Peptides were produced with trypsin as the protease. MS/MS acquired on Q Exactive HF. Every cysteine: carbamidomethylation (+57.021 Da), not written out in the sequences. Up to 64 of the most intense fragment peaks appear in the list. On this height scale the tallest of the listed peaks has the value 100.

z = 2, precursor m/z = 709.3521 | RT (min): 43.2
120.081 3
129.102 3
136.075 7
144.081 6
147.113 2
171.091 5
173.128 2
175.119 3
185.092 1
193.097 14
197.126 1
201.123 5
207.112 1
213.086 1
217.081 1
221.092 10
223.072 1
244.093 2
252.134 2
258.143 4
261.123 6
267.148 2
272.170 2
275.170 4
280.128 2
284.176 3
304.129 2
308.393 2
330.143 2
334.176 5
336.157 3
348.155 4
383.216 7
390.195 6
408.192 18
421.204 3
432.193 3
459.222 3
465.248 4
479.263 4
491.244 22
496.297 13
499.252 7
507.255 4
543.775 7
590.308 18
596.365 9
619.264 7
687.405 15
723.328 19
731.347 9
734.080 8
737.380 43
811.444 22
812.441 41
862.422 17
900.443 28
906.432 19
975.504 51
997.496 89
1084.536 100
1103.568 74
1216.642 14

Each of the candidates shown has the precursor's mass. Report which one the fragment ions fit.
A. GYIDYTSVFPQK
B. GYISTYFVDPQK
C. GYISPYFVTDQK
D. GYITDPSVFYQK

Select C (GYISPYFVTDQK). Ion types: b and y; matched: 5 for A, 8 for B, 13 for C and 5 for D.

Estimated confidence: very strong, 99%
Fragment assignments: y1 at 147.113 | y2 at 275.170 | y3 at 390.195 | y4 at 491.244 | y5 at 590.308 | y6 at 737.380 | y7 at 900.443 | y8 at 997.496 | y8²⁺ at 499.252 | y9 at 1084.536 | b2 at 221.092 | b3 at 334.176 | b4 at 421.204 | y1-H2O at 129.102 | y2-NH3 at 258.143 | a2 at 193.097 | int IS-CO at 173.128 | int SP at 185.092 | int IS at 201.123 | int TD at 217.081 | int DQ at 244.093 | int PY at 261.123 | int SPY-H2O at 330.143 | int SPY at 348.155 | int PYF at 408.192 | int PYFV at 507.255 | int PYFVTD at 723.328 | imm. F at 120.081 | imm. Y at 136.075